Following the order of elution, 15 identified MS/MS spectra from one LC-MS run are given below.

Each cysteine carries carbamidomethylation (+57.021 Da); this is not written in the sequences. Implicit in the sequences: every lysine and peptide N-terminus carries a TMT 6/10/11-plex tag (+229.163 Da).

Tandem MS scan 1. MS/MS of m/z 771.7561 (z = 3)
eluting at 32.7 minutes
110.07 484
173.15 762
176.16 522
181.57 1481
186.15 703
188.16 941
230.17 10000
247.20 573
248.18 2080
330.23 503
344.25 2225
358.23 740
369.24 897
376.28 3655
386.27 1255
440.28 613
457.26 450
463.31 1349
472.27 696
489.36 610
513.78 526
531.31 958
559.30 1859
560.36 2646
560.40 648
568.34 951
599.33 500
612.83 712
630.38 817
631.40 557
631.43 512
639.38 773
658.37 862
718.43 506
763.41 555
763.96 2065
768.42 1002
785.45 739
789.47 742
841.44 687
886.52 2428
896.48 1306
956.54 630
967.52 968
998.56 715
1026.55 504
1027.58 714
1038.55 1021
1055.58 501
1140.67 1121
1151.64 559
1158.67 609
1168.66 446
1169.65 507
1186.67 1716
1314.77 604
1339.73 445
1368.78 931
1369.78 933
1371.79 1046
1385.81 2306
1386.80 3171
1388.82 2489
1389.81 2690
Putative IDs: {"ERNQTPAPTAAQTSAPSK": "fairly high, 90%"}
Modifications: only the fixed ones
Bond coverage: 7 of 17
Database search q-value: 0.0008
Order taken from the database: E1-A7, P8-T9, A10-T13
Peaks accounted for:
  230.17 intact tag
  376.28 y1
  463.31 y2
  513.78 b7^2
  560.36 y3
  612.83 b9^2
  631.40 y4
  718.43 y5
  841.44 b5-NH3
  998.56 a7
  1026.55 b7

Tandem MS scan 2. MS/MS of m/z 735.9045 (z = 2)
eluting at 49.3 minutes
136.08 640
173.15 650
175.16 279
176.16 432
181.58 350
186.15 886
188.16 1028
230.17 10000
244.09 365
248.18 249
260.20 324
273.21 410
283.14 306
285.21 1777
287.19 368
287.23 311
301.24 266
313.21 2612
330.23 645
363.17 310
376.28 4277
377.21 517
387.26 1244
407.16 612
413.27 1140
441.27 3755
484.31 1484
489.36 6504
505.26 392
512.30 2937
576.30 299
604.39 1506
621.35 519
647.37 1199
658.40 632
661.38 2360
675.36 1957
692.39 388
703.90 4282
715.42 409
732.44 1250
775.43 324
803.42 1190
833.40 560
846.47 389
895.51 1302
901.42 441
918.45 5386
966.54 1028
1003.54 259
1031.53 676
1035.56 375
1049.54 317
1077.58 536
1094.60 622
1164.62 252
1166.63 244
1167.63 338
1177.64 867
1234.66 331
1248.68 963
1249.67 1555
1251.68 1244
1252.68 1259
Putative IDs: {"M(+15.99)QAYQDIK": "high, 99%"}
Modifications: oxidation on M1
Bond coverage: 7 of 7
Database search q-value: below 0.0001
Order taken from the database: none
Peaks accounted for:
  136.08 Y immonium
  230.17 intact tag
  363.17 internal QAY
  376.28 y1
  377.21 b1
  407.16 internal YQD
  441.27 b2-CH4SO
  489.36 y2
  505.26 b2
  512.30 b3-CH4SO
  576.30 b3
  604.39 y3
  675.36 b4-CH4SO
  703.90 parent-CH4SO^2
  715.42 y4-NH3
  732.44 y4
  803.42 b5-CH4SO
  895.51 y5
  918.45 b6-CH4SO
  966.54 y6
  1031.53 b7-CH4SO
  1077.58 y7-NH3
  1094.60 y7

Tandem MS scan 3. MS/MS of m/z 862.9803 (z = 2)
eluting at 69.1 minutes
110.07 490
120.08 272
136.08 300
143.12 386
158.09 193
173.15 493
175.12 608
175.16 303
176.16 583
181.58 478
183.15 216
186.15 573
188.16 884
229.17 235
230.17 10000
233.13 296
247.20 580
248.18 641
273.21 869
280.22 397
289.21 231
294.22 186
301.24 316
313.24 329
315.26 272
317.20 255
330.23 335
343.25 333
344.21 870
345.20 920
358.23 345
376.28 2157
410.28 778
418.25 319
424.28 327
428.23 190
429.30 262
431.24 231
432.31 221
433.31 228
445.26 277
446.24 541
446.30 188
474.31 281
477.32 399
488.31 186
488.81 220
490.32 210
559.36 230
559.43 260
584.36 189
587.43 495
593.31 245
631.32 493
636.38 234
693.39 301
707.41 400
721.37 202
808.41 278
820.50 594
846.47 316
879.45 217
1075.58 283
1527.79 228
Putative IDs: {"DTFQSTVQVNK": "high, 99%"}
Modifications: only the fixed ones
Bond coverage: 7 of 10
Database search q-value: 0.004
Order taken from the database: T6-V9
Peaks accounted for:
  120.08 F immonium
  230.17 intact tag
  317.20 a1
  345.20 b1
  376.28 y1
  418.25 a2
  428.23 b2-H2O
  446.24 b2
  490.32 y2
  593.31 b3
  721.37 b4
  808.41 b5

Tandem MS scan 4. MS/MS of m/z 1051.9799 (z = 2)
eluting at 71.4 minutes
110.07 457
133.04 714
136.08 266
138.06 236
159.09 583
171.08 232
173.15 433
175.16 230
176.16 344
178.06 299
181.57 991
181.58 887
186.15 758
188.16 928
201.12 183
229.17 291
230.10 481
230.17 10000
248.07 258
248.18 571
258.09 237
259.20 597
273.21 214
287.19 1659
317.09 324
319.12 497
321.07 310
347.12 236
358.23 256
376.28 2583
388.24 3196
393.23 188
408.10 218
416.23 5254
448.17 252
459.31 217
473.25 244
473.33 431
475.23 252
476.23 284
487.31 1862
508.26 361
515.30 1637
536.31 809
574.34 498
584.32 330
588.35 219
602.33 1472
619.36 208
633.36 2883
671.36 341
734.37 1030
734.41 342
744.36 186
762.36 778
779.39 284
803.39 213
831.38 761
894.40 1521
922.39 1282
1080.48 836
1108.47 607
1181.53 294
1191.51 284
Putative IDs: {"GEVSCCWTCTPCK": "high, 99%"}
Modifications: only the fixed ones
Bond coverage: 11 of 12
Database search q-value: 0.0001
Order taken from the database: T8-C9
Peaks accounted for:
  133.04 C(cam) immonium
  159.09 W immonium
  230.10 internal PC-CO
  230.17 intact tag
  248.07 internal SC
  258.09 internal PC
  259.20 a1
  287.19 b1
  319.12 internal CW-CO
  321.07 internal CC
  347.12 internal CW
  376.28 y1
  388.24 a2
  408.10 internal SCC
  416.23 b2
  448.17 internal CWT
  487.31 a3
  515.30 b3
  536.31 y2
  574.34 a4
  584.32 b4-H2O
  602.33 b4
  633.36 y3
  734.37 a5
  734.41 y4
  744.36 b5-H2O
  762.36 b5
  894.40 a6
  922.39 b6
  1080.48 a7
  1108.47 b7
  1191.51 b8-H2O

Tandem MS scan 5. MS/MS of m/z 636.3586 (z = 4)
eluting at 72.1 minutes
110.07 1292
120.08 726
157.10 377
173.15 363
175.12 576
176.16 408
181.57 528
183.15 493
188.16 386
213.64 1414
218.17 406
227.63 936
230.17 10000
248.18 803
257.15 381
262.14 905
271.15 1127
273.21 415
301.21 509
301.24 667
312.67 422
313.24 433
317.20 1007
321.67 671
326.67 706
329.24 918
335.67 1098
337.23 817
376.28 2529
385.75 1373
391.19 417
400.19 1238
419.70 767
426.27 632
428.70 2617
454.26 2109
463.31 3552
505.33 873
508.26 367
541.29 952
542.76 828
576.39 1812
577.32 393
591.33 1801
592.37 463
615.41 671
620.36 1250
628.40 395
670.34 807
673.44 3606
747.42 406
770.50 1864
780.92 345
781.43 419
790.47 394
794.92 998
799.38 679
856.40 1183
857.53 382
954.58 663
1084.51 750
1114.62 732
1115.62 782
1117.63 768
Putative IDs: {"SHSEEGLDFKPSPPLSK": "high, 99%"}
Modifications: only the fixed ones
Bond coverage: 14 of 16
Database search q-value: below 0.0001
Order taken from the database: L7-D8, F9-K10
Peaks accounted for:
  110.07 H immonium
  120.08 F immonium
  227.63 b2^2
  230.17 intact tag
  262.14 b3-H2O^2
  271.15 b3^2
  317.20 b1
  326.67 b4-H2O^2
  335.67 b4^2
  337.23 y4^2
  376.28 y1
  385.75 y5^2
  391.19 b5-H2O^2
  400.19 b5^2
  419.70 b6-H2O^2
  426.27 a2
  428.70 b6^2
  454.26 b2
  463.31 y2
  505.33 internal FK
  541.29 b3
  542.76 b8^2
  576.39 y3
  620.36 internal DFK
  670.34 b4
  673.44 y4
  770.50 y5
  794.92 b10^2
  799.38 b5
  856.40 b6
  857.53 y6
  954.58 y7
  1084.51 b8

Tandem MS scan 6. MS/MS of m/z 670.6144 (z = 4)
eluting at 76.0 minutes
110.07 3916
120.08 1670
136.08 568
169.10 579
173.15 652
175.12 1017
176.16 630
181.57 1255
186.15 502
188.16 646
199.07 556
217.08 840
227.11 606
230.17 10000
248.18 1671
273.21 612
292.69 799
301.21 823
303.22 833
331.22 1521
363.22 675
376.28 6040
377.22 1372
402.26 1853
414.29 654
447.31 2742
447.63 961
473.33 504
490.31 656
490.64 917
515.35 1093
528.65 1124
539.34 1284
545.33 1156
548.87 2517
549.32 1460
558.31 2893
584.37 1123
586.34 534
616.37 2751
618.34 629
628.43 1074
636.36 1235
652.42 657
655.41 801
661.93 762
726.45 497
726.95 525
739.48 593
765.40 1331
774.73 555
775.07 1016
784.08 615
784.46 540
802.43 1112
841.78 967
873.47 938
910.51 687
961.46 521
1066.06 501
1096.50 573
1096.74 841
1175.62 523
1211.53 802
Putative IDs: {"TAFSESEDDESRPAVALIRK": "high, 99%"}
Modifications: only the fixed ones
Bond coverage: 10 of 19
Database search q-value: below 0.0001
Order taken from the database: S6-D8, E10-R12, P13-A16, L17-R19
Peaks accounted for:
  120.08 F immonium
  230.17 intact tag
  303.22 a1
  331.22 b1
  376.28 y1
  402.26 b2
  490.31 y11^3
  490.64 y11^3 isotope
  515.35 y2-NH3
  528.65 y12^3
  548.87 y8^2
  549.32 b3
  618.34 b4-H2O
  628.43 y3-NH3
  636.36 b4
  661.93 y10-NH3^2
  726.45 y11-NH3^2
  726.95 y11-NH3^2 isotope
  765.40 b5
  961.46 b16^2
  1066.06 y17^2
  1096.50 b8
  1096.74 y8
  1211.53 b9

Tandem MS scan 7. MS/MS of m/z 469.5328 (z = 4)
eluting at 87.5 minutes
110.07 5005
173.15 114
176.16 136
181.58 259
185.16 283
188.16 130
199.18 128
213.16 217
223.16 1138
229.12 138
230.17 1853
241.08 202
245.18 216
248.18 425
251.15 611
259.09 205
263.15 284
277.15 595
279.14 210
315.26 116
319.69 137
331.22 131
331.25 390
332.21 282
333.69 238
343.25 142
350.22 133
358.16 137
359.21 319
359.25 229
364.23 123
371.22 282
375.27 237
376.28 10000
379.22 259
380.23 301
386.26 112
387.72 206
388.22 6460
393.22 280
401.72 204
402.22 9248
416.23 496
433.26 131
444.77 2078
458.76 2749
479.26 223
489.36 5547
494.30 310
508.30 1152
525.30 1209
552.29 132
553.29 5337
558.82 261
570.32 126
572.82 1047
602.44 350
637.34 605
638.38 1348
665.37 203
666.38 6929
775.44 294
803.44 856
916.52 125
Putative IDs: {"EGHIHIVEELLK": "high, 99%"}
Modifications: only the fixed ones
Bond coverage: 11 of 11
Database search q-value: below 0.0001
Order taken from the database: none
Peaks accounted for:
  110.07 H immonium
  185.16 internal IV-CO
  213.16 internal IV
  223.16 internal HI-CO
  229.12 internal VE
  230.17 intact tag
  241.08 internal EE-H2O
  245.18 y2^2
  251.15 internal HI
  259.09 internal EE
  277.15 b3^2
  331.22 a1
  333.69 b4^2
  350.22 internal HIV
  358.16 internal VEE
  359.21 b1
  359.25 y1-NH3
  364.23 internal IHI
  376.28 y1
  393.22 b5-H2O^2
  402.22 b5^2
  416.23 b2
  458.76 b6^2
  479.26 internal HIVE
  489.36 y2
  508.30 b7^2
  525.30 a3
  553.29 b3
  572.82 b8^2
  602.44 y3
  637.34 b9^2
  638.38 a4
  666.38 b4
  775.44 a5
  803.44 b5
  916.52 b6

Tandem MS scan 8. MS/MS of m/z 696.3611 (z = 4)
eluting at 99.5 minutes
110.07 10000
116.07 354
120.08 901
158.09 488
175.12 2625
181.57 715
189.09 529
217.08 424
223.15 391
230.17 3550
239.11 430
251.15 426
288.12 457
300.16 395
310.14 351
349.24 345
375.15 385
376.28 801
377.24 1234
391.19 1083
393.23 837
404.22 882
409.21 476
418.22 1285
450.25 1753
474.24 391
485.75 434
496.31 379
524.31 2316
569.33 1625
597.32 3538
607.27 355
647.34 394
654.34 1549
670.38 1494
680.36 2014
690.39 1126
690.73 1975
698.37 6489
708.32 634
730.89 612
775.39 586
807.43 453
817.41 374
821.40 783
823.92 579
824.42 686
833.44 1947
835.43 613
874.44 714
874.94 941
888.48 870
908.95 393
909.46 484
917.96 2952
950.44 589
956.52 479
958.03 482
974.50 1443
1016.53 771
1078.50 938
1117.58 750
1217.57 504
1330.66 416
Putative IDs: {"YGFTHLSTGELLRQELTSESER": "high, 99%"}
Modifications: only the fixed ones
Bond coverage: 16 of 21
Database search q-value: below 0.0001
Order taken from the database: G9-E10, L11-R13, S18-E19, S20-E21
Peaks accounted for:
  110.07 H immonium
  120.08 F immonium
  158.09 y1-NH3
  175.12 y1
  189.09 internal ST
  217.08 internal SE
  223.15 internal HL-CO
  230.17 intact tag
  239.11 internal TH
  251.15 internal HL
  288.12 internal TGE
  300.16 internal GEL
  375.15 internal STGE
  391.19 y3
  393.23 b1
  409.21 b5-H2O^2
  418.22 b5^2
  450.25 b2
  569.33 a3
  597.32 b3
  607.27 y5
  670.38 a4
  680.36 b4-H2O
  698.37 b4
  708.32 y6
  730.89 y12^2
  807.43 a5
  817.41 b5-H2O
  821.40 y7
  823.92 y14^2
  824.42 y14^2 isotope
  835.43 b5
  874.44 y15^2
  874.94 y15^2 isotope
  908.95 y16-H2O^2
  909.46 y16-H2O^2 isotope
  917.96 y16^2
  950.44 y8
  974.50 y17^2
  1078.50 y9
  1217.57 y10-NH3
  1330.66 y11-NH3
Likely interfering peptide: FFPPDHTQLQEELTR (3+, m/z 696.36): b2 524.31, y5 647.34, y6 775.39, b5 833.44, y7 888.48, y8 1016.53, y9 1117.58

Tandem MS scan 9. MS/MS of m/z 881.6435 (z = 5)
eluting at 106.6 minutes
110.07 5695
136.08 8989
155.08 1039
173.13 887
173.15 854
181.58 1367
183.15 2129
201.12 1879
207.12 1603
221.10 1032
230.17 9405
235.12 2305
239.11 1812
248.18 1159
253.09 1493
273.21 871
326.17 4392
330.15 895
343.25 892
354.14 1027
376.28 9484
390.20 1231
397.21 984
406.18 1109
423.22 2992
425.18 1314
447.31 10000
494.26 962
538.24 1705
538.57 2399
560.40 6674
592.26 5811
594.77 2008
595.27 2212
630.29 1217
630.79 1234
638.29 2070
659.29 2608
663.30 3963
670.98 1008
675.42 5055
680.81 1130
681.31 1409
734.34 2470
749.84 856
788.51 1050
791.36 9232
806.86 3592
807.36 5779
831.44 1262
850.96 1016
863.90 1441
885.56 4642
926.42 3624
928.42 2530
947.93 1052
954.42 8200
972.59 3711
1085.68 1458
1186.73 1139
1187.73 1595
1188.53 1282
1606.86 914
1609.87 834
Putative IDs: {"CSDAAGYPHATHDLEGPPLDAYSIQGQHTISPLDLAK": "high, 99%"}
Modifications: only the fixed ones
Bond coverage: 19 of 36
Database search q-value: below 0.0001
Order taken from the database: S2-D3, P8-H9, H12-D13, L14-H28
Peaks accounted for:
  110.07 H immonium
  136.08 Y immonium
  155.08 internal GP
  173.13 internal SI-CO
  201.12 internal SI
  207.12 internal PH-CO
  221.10 internal TH-H2O
  230.17 intact tag
  235.12 internal PH
  239.11 internal TH
  253.09 internal HD
  326.17 internal PLD
  354.14 internal THD
  376.28 y1
  390.20 b1
  397.21 internal LEGP
  423.22 internal PPLD
  425.18 internal ATHD
  447.31 y2
  494.26 internal PPLDA
  538.24 b13^3
  538.57 b13^3 isotope
  560.40 y3
  592.26 b3
  594.77 b9^2
  595.27 b9^2 isotope
  630.29 b10^2
  630.79 b10^2 isotope
  659.29 internal PHATHD
  663.30 b4
  675.42 y4
  680.81 b11^2
  681.31 b11^2 isotope
  734.34 b5
  788.51 y5
  791.36 b6
  806.86 b13^2
  807.36 b13^2 isotope
  885.56 y6
  926.42 a7
  954.42 b7
  972.59 y7
  1085.68 y8
  1186.73 y9
  1187.73 y9 isotope
  1188.53 b9

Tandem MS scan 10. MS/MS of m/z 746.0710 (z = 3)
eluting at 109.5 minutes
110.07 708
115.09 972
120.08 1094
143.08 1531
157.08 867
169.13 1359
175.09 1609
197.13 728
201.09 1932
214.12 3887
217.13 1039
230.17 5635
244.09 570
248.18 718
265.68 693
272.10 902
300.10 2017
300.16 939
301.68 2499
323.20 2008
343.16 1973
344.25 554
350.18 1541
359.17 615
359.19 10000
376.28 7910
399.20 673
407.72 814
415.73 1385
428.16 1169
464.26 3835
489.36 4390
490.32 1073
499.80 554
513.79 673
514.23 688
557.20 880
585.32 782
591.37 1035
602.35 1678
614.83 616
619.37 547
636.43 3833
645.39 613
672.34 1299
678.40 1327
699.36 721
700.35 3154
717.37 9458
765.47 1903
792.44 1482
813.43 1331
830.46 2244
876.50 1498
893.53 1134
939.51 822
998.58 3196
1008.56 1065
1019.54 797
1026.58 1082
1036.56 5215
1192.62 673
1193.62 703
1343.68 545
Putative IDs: {"RLEHFCRDFELQK": "fairly high, 90%"}
Modifications: only the fixed ones
Bond coverage: 3 of 12
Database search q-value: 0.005
Order taken from the database: R1-R7, F9-Q12
Peaks accounted for:
  110.07 H immonium
  120.08 F immonium
  230.17 intact tag
  376.28 y1
  614.83 b7^2
  672.34 b8^2
  876.50 y5-NH3
  893.53 y5
  1008.56 y6
  1343.68 b8

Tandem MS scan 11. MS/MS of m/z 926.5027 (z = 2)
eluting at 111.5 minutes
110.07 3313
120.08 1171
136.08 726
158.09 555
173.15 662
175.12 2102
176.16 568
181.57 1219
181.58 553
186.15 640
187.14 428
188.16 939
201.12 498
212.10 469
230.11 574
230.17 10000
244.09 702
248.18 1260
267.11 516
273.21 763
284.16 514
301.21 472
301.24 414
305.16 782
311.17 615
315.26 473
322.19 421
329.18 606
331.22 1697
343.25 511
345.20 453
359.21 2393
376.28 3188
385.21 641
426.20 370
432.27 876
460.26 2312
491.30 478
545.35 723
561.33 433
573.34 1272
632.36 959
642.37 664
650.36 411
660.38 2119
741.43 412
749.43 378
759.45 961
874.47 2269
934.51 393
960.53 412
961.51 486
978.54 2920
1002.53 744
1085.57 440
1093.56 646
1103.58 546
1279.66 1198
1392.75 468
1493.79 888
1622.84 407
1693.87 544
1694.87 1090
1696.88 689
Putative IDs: {"ETISVDQTVTQVFR": "high, 99%"}
Modifications: only the fixed ones
Bond coverage: 11 of 13
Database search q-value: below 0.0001
Order taken from the database: T10-V12
Peaks accounted for:
  120.08 F immonium
  158.09 y1-NH3
  175.12 y1
  201.12 internal IS
  212.10 internal QT-H2O
  230.11 internal QT
  230.17 intact tag
  244.09 internal DQ
  305.16 y2-NH3
  311.17 internal QTV-H2O
  322.19 y2
  329.18 internal QTV
  331.22 a1
  359.21 b1
  432.27 a2
  460.26 b2
  545.35 a3
  573.34 b3
  642.37 b4-H2O
  650.36 y5
  660.38 b4
  741.43 b5-H2O
  749.43 y6
  759.45 b5
  874.47 b6
  960.53 y8-H2O
  961.51 y8-NH3
  978.54 y8
  1002.53 b7
  1085.57 b8-H2O
  1093.56 y9
  1103.58 b8
  1279.66 y11
  1392.75 y12
  1493.79 y13

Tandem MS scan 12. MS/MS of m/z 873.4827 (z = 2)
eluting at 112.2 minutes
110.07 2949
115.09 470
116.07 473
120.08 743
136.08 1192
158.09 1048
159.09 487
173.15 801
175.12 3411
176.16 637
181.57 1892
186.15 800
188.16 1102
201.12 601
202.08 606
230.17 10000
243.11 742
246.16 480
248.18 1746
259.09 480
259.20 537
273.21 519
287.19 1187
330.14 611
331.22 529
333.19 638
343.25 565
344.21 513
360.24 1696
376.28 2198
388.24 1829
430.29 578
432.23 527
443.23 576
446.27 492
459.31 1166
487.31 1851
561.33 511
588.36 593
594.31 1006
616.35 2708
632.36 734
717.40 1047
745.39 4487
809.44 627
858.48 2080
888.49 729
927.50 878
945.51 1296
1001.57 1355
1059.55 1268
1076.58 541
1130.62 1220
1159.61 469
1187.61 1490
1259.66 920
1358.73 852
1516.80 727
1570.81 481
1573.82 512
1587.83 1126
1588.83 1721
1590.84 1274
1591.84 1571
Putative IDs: {"GTVEELSNQILSAR": "high, 99%"}
Modifications: only the fixed ones
Bond coverage: 13 of 13
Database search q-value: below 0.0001
Order taken from the database: none
Peaks accounted for:
  158.09 y1-NH3
  175.12 y1
  201.12 internal TV
  202.08 internal SN
  230.17 intact tag
  243.11 internal NQ
  246.16 y2
  259.09 internal EE
  259.20 a1
  287.19 b1
  330.14 internal SNQ
  333.19 y3
  360.24 a2
  388.24 b2
  443.23 internal LSNQ
  446.27 y4
  459.31 a3
  487.31 b3
  588.36 a4
  616.35 b4
  717.40 a5
  745.39 b5
  858.48 b6
  888.49 y8
  927.50 b7-H2O
  945.51 b7
  1001.57 y9
  1059.55 b8
  1130.62 y10
  1159.61 a9
  1187.61 b9
  1259.66 y11
  1358.73 y12

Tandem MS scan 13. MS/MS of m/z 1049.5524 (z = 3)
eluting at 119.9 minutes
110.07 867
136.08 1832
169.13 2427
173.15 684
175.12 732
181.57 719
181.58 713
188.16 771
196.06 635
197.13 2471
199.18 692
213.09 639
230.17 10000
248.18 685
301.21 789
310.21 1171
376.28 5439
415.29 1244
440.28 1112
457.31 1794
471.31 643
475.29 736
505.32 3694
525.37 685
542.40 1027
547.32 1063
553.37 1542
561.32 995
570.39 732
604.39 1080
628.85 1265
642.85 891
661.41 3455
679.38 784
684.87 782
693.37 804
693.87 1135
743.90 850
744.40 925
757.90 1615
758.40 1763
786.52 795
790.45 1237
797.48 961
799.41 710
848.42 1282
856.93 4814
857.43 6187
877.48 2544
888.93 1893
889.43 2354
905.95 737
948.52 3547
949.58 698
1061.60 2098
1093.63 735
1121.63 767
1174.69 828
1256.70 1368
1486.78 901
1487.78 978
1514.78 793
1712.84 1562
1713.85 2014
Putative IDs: {"ARIPFYGSYTEM(+15.99)DPVIIASEGVEK": "high, 99%"}
Modifications: oxidation on M12
Bond coverage: 17 of 23
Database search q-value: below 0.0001
Order taken from the database: P4-S8, M12-D13, P14-V15
Peaks accounted for:
  136.08 Y immonium
  169.13 internal PV-CO
  197.13 internal PV
  213.09 internal DP
  230.17 intact tag
  301.21 b1
  310.21 internal PVI
  376.28 y1
  440.28 b2-NH3
  457.31 b2
  505.32 y2
  542.40 a3
  553.37 b3-NH3
  561.32 b8^2
  570.39 b3
  604.39 y3
  642.85 b9^2
  661.41 y4
  693.37 b10^2
  693.87 b10^2 isotope
  757.90 b11^2
  758.40 b11^2 isotope
  790.45 y5
  797.48 b5-NH3
  877.48 y6
  888.93 b13^2
  889.43 b13^2 isotope
  948.52 y7
  1061.60 y8
  1093.63 a8
  1121.63 b8
  1174.69 y9
  1486.78 a11
  1487.78 a11 isotope
  1514.78 b11
  1712.84 b13-CH4SO
  1713.85 b13-CH4SO isotope

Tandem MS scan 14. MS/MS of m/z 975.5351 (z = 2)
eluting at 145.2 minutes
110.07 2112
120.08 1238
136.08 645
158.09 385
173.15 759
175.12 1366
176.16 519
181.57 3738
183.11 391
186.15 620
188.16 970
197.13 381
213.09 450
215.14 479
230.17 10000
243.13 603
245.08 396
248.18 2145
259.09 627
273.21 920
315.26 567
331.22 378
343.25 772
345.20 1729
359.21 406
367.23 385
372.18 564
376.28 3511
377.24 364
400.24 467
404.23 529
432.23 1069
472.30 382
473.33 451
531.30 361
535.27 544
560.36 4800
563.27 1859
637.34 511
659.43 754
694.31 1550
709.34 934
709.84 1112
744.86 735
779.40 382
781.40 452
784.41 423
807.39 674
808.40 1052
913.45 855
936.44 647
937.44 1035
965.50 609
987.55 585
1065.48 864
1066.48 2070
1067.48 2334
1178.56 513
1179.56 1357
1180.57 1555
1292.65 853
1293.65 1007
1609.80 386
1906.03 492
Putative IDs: {"DSMMIEELLVPSK": "high, 99%"}
Modifications: only the fixed ones
Bond coverage: 11 of 12
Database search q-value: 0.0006
Order taken from the database: P11-S12
Peaks accounted for:
  230.17 intact tag
  345.20 b1
  372.18 internal IEE
  376.28 y1
  404.23 a2
  432.23 b2
  535.27 a3
  560.36 y3
  563.27 b3
  659.43 y4
  694.31 b4
  779.40 a5
  807.39 b5
  936.44 b6
  1065.48 b7
  1178.56 b8

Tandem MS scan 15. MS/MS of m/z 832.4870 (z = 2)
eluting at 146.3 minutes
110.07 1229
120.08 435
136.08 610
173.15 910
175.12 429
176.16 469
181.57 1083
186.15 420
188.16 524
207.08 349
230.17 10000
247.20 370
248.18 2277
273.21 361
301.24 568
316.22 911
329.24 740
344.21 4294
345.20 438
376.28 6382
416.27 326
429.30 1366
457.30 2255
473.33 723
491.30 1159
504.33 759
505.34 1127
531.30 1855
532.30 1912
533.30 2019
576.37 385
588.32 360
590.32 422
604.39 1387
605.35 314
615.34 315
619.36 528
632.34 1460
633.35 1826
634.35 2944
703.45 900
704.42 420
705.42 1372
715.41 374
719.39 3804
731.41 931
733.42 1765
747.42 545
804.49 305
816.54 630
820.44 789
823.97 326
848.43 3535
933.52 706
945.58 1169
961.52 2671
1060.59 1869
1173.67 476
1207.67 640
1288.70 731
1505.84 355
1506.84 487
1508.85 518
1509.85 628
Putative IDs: {"NLFDELVLDK": "high, 99%"}
Modifications: only the fixed ones
Bond coverage: 8 of 9
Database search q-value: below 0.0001
Order taken from the database: F3-D4
Peaks accounted for:
  120.08 F immonium
  230.17 intact tag
  316.22 a1
  344.21 b1
  376.28 y1
  429.30 a2
  457.30 b2
  491.30 y2
  576.37 a3
  604.39 y3
  703.45 y4
  719.39 b4
  816.54 y5
  820.44 a5
  823.97 parent-NH3^2
  848.43 b5
  933.52 a6
  945.58 y6
  961.52 b6
  1060.59 b7
  1173.67 b8
  1207.67 y8
  1288.70 b9

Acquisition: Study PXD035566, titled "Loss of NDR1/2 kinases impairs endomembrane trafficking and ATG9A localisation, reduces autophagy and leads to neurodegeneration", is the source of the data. The biological source of the sample is Mus musculus. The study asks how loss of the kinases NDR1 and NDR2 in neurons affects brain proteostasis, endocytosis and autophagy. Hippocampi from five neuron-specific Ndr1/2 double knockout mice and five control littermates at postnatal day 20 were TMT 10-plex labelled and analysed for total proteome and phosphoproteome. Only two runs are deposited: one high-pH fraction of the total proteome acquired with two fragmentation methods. Experimental condition: strain: C57BL/6J background; material: hippocampus; time: postnatal day 20; extract: total proteome (phospho-enrichment flow-through), high-pH reversed-phase fraction; tmt mix: 5 control and 5 Ndr1/2 double knockout hippocampi; fraction: high-pH fraction 4. Enzyme used for proteolysis: trypsin. Fragmentation: HCD; instrument: Orbitrap Eclipse.